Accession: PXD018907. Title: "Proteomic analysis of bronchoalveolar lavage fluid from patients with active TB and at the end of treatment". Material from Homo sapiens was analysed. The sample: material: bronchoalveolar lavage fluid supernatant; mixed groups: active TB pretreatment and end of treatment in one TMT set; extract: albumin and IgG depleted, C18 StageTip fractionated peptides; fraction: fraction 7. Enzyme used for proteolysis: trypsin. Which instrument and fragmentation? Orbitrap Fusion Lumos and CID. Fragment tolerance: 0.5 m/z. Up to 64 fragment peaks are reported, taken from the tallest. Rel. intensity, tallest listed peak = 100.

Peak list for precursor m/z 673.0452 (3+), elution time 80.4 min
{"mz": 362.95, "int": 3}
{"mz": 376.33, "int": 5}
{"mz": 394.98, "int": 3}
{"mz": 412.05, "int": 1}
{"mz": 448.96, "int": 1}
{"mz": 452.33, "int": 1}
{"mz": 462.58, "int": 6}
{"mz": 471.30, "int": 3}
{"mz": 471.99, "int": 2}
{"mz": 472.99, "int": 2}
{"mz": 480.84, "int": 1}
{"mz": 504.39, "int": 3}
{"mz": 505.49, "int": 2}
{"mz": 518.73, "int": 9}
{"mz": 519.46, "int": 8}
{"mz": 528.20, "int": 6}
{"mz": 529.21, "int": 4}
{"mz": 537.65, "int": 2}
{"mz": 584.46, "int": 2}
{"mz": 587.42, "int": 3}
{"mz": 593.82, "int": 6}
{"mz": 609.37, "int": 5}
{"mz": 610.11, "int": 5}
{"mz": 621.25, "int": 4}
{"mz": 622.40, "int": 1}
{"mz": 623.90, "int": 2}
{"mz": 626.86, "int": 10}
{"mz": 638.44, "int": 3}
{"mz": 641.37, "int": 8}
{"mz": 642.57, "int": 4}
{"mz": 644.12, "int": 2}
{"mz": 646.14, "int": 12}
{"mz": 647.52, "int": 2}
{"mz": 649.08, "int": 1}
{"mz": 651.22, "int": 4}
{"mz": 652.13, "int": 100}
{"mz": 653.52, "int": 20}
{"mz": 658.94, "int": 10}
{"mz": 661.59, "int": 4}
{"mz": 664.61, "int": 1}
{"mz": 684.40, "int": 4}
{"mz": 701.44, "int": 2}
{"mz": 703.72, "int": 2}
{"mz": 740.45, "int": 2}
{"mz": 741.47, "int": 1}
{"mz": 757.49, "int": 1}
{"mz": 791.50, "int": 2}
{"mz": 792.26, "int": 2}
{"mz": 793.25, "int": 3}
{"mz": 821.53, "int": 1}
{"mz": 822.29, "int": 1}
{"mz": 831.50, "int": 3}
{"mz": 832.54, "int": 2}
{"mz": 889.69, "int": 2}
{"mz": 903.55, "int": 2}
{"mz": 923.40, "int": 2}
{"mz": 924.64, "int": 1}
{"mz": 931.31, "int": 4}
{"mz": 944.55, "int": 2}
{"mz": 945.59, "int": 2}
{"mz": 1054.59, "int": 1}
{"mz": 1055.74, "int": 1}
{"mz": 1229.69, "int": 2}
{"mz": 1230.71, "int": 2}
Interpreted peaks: 376.33 [y1], 504.39 [y2], 394.98 [y4(2+)], 593.82 [y8(2+)], 621.25 [b3], 831.50 [b5], 944.55 [b6], 1229.69 [b9], 641.37 [y9-H2O(2+)], 622.40 [b3+i], 832.54 [b5+i], 945.59 [b6+i]
Suggested sequence: (tmt)-DYLPILLGDHM(ox)QK(tmt)
Confidence: 0.90
Error: +0.9 ppm | Matched intensity: 13% | Backbone bonds with an ion: 6 of 12 | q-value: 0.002 | Precursor neutral mass: 2016.114 Da | Residues the ladder does not order: D1-L3, P4-I5, L7-D9, H10-M11